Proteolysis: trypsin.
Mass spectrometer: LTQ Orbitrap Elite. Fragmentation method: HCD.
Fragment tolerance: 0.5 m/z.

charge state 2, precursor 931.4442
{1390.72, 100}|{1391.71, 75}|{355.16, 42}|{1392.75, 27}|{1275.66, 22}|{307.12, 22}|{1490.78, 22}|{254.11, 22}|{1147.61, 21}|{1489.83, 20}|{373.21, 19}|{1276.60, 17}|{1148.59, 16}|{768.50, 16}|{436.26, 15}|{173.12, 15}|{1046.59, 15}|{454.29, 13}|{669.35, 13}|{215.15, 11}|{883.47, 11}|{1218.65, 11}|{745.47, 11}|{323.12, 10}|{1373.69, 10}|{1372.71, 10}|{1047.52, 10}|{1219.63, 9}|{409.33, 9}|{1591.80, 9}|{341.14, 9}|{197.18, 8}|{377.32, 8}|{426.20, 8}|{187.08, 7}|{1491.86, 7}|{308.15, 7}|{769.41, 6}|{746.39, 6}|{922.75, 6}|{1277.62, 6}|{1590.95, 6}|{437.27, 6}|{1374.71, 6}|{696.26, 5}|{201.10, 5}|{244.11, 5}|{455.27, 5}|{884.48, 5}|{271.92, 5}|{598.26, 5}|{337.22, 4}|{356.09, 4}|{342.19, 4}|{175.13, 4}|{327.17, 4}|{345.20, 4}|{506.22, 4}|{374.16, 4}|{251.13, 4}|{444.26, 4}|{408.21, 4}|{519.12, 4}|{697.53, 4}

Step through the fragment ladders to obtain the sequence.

Precursor neutral mass is 1860.874 Da (m/z 931.4442, charge state 2+).

Reading the y ions from the C-terminus, with water plus a proton (19.018) as the start:
y1 175.13: +156.11 = R
y3 377.32: +202.19 = tentatively A + M, or C + V, or D + S, or T + T, order unknown
y4 506.22: +128.90 = E
y5 669.35: +163.13 = Y
y6 768.50: +99.15 = V
y7 883.47: +114.97 = D
y8 1046.59: +163.12 = Y
y9 1147.61: +101.02 = T
y10 1218.65: +71.04 = A
y11 1275.66: +57.01 = G
y12 1390.72: +115.06 = D
y13 1489.83: +99.11 = V
y14 1590.95: +101.12 = T
Between the last y ion and the whole peptide (MH+): 270.93 = tentatively D + R, order unknown

Reading, N- to C-terminus: [270.93]TVDGATYDVYE[202.19]R (unresolved stretches are given as masses).

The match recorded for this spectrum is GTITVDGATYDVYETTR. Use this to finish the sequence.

270.93 = GTI (calculated 271.153)
202.19 = TT (calculated 202.095)
The whole peptide comes to 1860.874 Da, against 1860.874 measured.

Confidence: secure
Interpreted peaks: 175.13 y1, 244.11 a3, 254.11 b3-18, 345.20 a4, 355.16 b4-18, 356.09 b4-18 iso1, 373.21 b4, 374.16 b4 iso1, 377.32 y3, 444.26 a5, 454.29 b5-18, 455.27 b5-18 iso1, 506.22 y4, 669.35 y5, 697.53 b8-18, 745.47 y13^2+, 768.50 y6, 769.41 y6 iso1, 883.47 y7, 884.48 y7 iso1, 922.75 precursor-18^2+, 1046.59 y8, 1047.52 y8 iso1, 1147.61 y9, 1148.59 y9 iso1, 1218.65 y10, 1219.63 y10 iso1, 1275.66 y11, 1276.60 y11 iso1, 1372.71 y12-18, 1373.69 y12-17, 1374.71 y12-17 iso1, 1390.72 y12, 1391.71 y12 iso1, 1489.83 y13, 1490.78 y13 iso1, 1590.95 y14